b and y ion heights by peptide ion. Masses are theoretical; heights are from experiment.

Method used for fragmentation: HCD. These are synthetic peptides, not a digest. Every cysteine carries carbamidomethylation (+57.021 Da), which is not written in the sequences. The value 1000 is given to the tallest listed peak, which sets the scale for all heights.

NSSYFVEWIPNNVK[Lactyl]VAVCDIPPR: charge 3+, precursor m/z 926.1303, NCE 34
```text
175.12 (152) "y1"
202.08 (155) "b2"
272.17 (78) "y2"
289.11 (40) "b3"
369.22 (1000) "y3"
452.18 (34) "b4"
482.31 (438) "y4"
597.34 (118) "y5"
599.25 (50) "b5"
698.31 (62) "b6"
825.94 (47) "y14²⁺"
827.36 (33) "b7"
1013.44 (91) "b8"
1126.52 (105) "b9"
```

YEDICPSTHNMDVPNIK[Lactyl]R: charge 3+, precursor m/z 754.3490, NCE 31
```text
175.12 (299) "y1"
293.11 (584) "b2"
350.21 (177) "y5²⁺"
375.24 (51) "y2"
408.14 (788) "b3"
488.32 (30) "y3"
521.22 (56) "b4"
522.78 (10) "y8²⁺"
602.36 (53) "y4"
648.33 (35) "y10²⁺"
698.85 (54) "y11²⁺"
699.41 (1000) "y5"
742.37 (99) "y12²⁺"
790.90 (632) "y13²⁺"
798.48 (245) "y6"
913.51 (131) "y7"
1043.96 (5) "b17²⁺"
1044.55 (159) "y8"
1158.59 (204) "y9"
1295.65 (151) "y10"
1483.73 (8) "y12"
1580.78 (45) "y13"
```

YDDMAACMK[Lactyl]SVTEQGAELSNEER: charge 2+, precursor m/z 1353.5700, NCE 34
```text
175.12 (441) "y1"
279.10 (66) "b2"
304.16 (240) "y2"
394.12 (501) "b3"
433.20 (122) "y3"
547.25 (162) "y4"
596.20 (164) "b5"
634.28 (565) "y5"
667.24 (140) "b6"
747.36 (426) "y6"
876.41 (284) "y7"
947.44 (144) "y8"
1004.46 (732) "y9"
1132.52 (439) "y10"
1261.57 (389) "y11"
1272.04 (73) "y22²⁺"
1362.61 (1000) "y12"
1461.68 (337) "y13"
1548.71 (926) "y14"
1748.83 (272) "y15"
1879.87 (116) "y16"
```

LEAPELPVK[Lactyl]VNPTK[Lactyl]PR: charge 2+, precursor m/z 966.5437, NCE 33
```text
175.12 (56) "y1"
243.13 (135) "b2"
272.17 (136) "y2"
314.17 (56) "b3"
411.22 (43) "b4"
472.29 (25) "y3"
540.27 (45) "b5"
573.34 (12) "y4"
640.37 (60) "y10²⁺"
653.35 (45) "b6"
670.39 (175) "y5"
696.91 (17) "y11²⁺"
784.43 (198) "y6"
809.96 (5) "y13²⁺"
883.50 (174) "y7"
1083.62 (126) "y8"
1182.68 (48) "y9"
1262.70 (22) "b11"
1279.74 (1000) "y10"
1392.82 (72) "y11"
1521.86 (31) "y12"
1618.92 (64) "y13"
1689.95 (7) "y14"
```

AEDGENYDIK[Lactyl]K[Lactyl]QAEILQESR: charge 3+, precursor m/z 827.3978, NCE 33
```text
175.12 (233) "y1"
201.09 (256) "b2"
262.15 (312) "y2"
316.11 (63) "b3"
373.14 (58) "b4"
391.19 (258) "y3"
502.18 (87) "b5"
519.25 (403) "y4"
616.22 (84) "b6"
632.34 (726) "y5"
737.40 (26) "y11²⁺"
745.42 (582) "y6"
779.28 (133) "b7"
874.46 (716) "y7"
894.31 (161) "b8"
945.50 (1000) "y8"
1007.40 (100) "b9"
1073.56 (687) "y9"
1207.51 (132) "b10"
1273.67 (350) "y10"
1473.79 (38) "y11"
```

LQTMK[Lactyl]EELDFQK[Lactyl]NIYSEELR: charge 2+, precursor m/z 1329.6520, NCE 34
```text
175.12 (624) "y1"
242.15 (488) "b2"
288.20 (523) "y2"
343.20 (581) "b3"
417.25 (232) "y3"
546.29 (130) "y4"
633.32 (650) "y5"
796.38 (1000) "y6"
909.47 (418) "y7"
1023.51 (709) "y8"
1223.63 (584) "y9"
1351.69 (414) "y10"
1498.75 (627) "y11"
1613.78 (445) "y12"
1726.86 (251) "y13"
1855.91 (157) "y14"
```